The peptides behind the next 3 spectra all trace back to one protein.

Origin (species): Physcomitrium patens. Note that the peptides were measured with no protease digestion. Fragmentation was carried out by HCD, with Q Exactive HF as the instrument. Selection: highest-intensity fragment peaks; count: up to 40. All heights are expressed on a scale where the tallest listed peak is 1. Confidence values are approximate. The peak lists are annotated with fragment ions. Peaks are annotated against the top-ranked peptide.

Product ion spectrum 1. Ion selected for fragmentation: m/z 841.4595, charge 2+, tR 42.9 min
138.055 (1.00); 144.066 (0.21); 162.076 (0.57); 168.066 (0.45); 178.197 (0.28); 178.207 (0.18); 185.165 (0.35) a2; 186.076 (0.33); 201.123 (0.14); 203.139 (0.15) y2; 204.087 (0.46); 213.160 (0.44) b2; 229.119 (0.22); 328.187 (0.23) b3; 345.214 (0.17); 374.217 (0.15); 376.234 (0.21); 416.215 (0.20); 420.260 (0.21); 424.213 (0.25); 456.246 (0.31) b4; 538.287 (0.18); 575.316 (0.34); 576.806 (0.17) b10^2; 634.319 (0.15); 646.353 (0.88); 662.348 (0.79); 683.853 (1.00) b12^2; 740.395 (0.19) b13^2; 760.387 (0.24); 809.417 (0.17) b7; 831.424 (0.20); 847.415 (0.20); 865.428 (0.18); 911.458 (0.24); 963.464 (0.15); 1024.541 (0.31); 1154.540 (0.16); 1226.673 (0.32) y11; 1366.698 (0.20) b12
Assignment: VIDQPQQKQSVDLLA 99%

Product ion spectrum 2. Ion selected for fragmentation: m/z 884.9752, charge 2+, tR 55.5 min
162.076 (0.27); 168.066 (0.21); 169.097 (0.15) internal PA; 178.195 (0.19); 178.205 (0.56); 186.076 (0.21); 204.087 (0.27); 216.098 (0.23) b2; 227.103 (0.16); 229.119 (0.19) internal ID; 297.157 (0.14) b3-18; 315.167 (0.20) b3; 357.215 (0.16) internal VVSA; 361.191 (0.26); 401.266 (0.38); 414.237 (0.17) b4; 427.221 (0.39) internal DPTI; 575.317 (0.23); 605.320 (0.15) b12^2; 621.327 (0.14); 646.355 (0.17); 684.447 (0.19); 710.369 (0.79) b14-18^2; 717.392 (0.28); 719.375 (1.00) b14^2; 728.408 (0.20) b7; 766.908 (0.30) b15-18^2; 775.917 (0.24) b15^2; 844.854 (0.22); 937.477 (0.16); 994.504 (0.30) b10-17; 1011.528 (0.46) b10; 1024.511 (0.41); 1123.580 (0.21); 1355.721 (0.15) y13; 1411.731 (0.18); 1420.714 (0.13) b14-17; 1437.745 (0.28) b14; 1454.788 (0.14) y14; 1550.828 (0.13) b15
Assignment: QSVVSARPADPTIDLLS 99%

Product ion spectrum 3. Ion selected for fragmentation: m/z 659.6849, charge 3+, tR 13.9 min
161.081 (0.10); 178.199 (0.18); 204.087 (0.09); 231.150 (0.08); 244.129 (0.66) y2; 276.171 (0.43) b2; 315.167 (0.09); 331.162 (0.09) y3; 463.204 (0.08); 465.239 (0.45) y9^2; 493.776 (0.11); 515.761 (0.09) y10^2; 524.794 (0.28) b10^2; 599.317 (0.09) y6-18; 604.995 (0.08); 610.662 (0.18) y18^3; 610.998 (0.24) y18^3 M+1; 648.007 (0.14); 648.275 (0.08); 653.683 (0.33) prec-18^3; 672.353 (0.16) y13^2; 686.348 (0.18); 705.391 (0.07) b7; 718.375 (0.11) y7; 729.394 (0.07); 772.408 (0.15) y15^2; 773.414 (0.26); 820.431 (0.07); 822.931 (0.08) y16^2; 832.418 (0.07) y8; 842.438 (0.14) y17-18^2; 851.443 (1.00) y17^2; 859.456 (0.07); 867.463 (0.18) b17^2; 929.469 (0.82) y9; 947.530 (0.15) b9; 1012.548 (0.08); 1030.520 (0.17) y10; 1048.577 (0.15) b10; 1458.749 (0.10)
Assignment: FKGTSLANKTPNTSKASPQ 99%

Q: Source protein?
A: VHS domain-containing protein (LOC112273386, A0A2K1IUD4).

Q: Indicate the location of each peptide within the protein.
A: QSVVSARPADPTIDLLS (341-357), VIDQPQQKQSVDLLA (378-392), FKGTSLANKTPNTSKASPQ (624-642).

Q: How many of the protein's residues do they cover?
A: A total of 51 of 642 residues (8%).